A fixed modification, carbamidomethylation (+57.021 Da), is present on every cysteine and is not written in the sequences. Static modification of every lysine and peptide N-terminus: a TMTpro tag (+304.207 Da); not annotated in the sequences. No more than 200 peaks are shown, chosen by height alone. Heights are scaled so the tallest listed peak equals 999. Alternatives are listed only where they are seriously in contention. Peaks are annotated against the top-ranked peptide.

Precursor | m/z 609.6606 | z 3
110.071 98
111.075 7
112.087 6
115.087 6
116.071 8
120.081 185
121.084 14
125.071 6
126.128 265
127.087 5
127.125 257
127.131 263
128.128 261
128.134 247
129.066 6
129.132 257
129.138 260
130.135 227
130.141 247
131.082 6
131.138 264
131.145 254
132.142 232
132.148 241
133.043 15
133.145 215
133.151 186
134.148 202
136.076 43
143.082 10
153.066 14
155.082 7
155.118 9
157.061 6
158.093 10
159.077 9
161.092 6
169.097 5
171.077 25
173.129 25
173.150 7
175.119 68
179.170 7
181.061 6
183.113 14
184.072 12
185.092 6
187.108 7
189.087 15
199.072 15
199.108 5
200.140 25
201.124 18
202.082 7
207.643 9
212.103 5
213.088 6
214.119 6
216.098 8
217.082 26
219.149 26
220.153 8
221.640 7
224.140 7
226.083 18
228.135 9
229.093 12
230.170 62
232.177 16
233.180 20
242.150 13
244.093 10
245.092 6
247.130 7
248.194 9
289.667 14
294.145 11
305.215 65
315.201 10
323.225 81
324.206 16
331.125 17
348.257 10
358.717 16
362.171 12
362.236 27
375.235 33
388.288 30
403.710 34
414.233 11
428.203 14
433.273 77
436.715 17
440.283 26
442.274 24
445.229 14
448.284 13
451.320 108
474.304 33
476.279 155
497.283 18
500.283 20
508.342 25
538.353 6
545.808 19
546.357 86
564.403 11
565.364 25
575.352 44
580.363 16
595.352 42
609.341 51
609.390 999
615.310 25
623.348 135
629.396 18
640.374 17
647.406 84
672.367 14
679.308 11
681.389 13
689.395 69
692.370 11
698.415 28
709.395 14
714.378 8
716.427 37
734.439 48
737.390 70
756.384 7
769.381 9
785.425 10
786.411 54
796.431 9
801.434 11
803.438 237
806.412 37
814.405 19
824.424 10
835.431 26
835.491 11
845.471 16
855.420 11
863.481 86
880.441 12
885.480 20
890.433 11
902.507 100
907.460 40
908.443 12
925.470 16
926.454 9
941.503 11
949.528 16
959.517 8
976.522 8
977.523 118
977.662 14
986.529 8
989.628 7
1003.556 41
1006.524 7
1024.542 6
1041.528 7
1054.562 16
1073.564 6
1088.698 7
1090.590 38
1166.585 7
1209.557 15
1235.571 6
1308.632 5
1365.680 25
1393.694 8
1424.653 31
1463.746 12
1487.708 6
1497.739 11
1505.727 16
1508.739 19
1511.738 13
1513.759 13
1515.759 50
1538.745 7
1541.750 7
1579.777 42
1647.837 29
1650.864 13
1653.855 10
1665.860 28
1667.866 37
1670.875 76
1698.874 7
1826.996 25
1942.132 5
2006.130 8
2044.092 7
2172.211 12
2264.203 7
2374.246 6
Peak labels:
175.119	y1 +R
375.235	y3 +TV
474.304	y4 +V
575.352	y5 +T
689.395	y6 +N
803.438	y7 +N
902.507	y8 +V
1003.556	y9 +T
1090.590	y10 +S
362.236	b1 +G
476.279	b2 +N
623.348	b3 +F
737.390	b4 +N
824.424	b5 +S
925.470	b6 +T
1024.542	b7 +V
158.093	y1-NH3
672.367	y6-NH3
785.425	y7-H2O
786.411	y7-NH3
885.480	y8-NH3
986.529	y9-NH3
1073.564	y10-NH3
806.412	b5-H2O
907.460	b6-H2O
908.443	b6-NH3
1006.524	b7-H2O
448.284	a2
595.352	a3
709.395	a4
796.431	a5
112.087	immonium R-NH3
120.081	immonium F
305.215	intact tag
126.128	tag reporter
127.125	tag reporter
127.131	tag reporter
128.128	tag reporter
128.134	tag reporter
129.132	tag reporter
129.138	tag reporter
130.135	tag reporter
130.141	tag reporter
131.138	tag reporter
131.145	tag reporter
132.142	tag reporter
132.148	tag reporter
133.145	tag reporter
133.151	tag reporter
134.148	tag reporter
121.084	immonium F M+1
Best match: GNFNSTVNNTVTVR
ID confidence: 0.99
Monoisotopic mass: 1825.9607 Da; Matched intensity: 59%; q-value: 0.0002; Neutral mass: 1825.960 Da; Order not fixed by the main ion series: T12-V13

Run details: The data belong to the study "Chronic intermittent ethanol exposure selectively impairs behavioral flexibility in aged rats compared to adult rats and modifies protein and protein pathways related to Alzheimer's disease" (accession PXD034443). The sample derives from Rattus norvegicus. Proteolytic enzyme: trypsin. Acquisition was done on Q Exactive HF.